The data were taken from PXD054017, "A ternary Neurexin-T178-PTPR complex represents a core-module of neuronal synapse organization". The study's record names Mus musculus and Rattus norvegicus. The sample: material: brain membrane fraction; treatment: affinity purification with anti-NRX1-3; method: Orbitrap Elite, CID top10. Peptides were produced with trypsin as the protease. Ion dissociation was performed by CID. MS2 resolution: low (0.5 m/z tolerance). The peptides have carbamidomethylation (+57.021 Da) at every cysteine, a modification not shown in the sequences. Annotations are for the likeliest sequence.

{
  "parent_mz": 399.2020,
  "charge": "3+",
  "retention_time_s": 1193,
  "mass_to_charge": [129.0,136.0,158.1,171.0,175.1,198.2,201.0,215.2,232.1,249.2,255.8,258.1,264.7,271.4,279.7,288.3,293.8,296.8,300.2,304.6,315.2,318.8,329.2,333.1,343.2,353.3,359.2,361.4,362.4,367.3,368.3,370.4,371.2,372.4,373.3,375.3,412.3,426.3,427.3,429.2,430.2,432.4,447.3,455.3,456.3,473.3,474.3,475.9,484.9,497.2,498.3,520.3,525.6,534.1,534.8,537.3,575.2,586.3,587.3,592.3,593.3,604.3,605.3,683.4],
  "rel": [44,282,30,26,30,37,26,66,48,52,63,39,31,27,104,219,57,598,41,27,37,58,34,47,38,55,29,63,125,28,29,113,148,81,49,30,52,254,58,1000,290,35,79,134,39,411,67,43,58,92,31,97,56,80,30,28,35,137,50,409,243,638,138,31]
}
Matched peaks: no assignments
Possible identities: unassigned